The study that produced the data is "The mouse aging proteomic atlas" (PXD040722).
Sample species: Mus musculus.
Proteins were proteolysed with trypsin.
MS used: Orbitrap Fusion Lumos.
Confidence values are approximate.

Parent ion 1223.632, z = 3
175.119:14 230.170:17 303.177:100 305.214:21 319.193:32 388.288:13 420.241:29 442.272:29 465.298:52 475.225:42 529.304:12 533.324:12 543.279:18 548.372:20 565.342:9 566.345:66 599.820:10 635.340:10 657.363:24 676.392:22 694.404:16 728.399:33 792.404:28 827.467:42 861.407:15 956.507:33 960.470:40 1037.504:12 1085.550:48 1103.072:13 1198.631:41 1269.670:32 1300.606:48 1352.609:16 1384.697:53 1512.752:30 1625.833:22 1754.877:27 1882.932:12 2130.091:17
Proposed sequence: [+304.2071]-DLSGDSGTAEDLSLLSAK[+304.2071]PQDVGTLDGDQR (very likely)
PTMs: a TMTpro tag on the N-terminus and a TMTpro tag on K18 | Chemical formula: C141[13C]14H256N38[15N]4O59 | Calculated monoisotopic mass: 3667.8674 Da | Protein: Opioid growth factor receptor (Ogfr, Q99PG2) | Organism: Mus musculus | Order not fixed by the main ion series: S3-D5, S6-T8, A9-D11, L12-K18, P19-D21, G23-D26, G27-D28
Ions assigned: 175.119 y1; 303.177 y2; 305.214 whole tag; 420.241 b1; 475.225 y4; 533.324 b2; 792.404 b5; 861.407 y8; 960.470 y9; 1037.504 b8; 1300.606 y12; 1352.609 b11